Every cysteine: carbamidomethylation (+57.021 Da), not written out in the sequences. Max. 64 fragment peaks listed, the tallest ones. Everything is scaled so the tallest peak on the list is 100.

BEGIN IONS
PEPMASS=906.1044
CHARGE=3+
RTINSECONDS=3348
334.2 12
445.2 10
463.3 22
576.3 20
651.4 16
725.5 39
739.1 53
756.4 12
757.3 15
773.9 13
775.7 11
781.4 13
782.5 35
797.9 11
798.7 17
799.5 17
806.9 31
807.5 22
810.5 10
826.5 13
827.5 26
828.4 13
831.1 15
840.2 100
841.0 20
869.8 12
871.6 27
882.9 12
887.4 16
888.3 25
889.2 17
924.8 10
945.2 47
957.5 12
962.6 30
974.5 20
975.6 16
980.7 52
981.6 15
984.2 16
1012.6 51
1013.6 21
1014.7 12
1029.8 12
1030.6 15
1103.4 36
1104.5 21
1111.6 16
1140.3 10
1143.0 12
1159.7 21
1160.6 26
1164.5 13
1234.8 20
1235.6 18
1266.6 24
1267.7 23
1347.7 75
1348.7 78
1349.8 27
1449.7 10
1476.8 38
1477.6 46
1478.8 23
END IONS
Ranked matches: {"VEN[Deamidated]GAWVAFEYPDFQGQQFILEK": 0.75, "VENGAWVAFEYPDFQGQQFILEK selected as M+1": 0.10}
Neutral mass: 2715.291 Da
Labelled peaks (first sequence):
962.6  y(8)
1449.7  y(12)
725.5  y(12)^2+
806.9  y(13)^2+
871.6  y(14)^2+
945.2  y(15)^2+
980.7  y(16)^2+
757.3  b(7)
1164.5  b(20)^2+
887.4  y(7)-H2O
957.5  b(9)-H2O

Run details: Organism(s): Rattus norvegicus. Sample conditions: strain: Brown Norway; material: retina. For digestion, trypsin was used. MS instrument: LTQ Orbitrap Velos. MS2 resolution: low (0.5 m/z tolerance).